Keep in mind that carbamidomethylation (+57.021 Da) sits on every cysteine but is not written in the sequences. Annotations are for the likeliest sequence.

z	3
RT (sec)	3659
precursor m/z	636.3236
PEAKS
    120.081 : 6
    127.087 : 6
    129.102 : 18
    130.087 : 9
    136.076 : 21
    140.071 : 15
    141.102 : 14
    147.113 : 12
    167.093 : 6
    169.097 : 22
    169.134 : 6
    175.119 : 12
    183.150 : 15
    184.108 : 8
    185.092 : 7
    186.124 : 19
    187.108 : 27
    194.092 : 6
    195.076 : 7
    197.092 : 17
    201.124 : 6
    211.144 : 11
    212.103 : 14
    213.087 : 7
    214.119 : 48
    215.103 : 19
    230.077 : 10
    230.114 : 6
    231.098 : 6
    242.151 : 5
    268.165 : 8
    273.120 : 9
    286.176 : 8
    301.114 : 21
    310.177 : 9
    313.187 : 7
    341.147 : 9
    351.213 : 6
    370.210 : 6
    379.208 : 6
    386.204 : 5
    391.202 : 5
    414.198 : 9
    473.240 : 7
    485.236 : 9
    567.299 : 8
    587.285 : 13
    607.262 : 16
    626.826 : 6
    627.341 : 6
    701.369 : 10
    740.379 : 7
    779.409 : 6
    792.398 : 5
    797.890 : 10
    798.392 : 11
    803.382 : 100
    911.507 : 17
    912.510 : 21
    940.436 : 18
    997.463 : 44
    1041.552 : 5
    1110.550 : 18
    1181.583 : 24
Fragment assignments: 175.119 = y1, 607.262 = y6, 803.382 = y8, 940.436 = y9, 997.463 = y10, 1110.550 = y11, 1181.583 = y12, 740.379 = y16²⁺, 797.890 = y17²⁺, 214.119 = b2, 313.187 = b3, 485.236 = b5, 197.092 = b2-NH3, 779.409 = b9-H2O, 186.124 = a2, 187.108 = internal VN[Deamidated]-CO, 215.103 = internal VN[Deamidated], 230.077 = internal N[Deamidated]GG, 242.151 = internal GAI, 301.114 = internal N[Deamidated]GGA, 379.208 = internal ALGH, 798.392 = y17²⁺ iso1
Candidate: VNVN[Deamidated]GGAIALGHPVGCSGAR (high, 99%)
Molecular formula: C79H131N27O26S | Theoretical neutral mass: 1905.9479 Da | Error: +0.5 ppm | Bond coverage: 11 of 19 | Order not fixed by the main ion series: V1-N2, G6-I8, P13-V14, G15-A19

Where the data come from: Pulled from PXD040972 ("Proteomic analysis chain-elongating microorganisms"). Experimental condition: organism: Clostridium kluyveri-dominated enrichment culture; material: cell pellet; medium: mineral medium. Peptides were generated by digestion with trypsin. Spectra were recorded on Q Exactive using HCD fragmentation.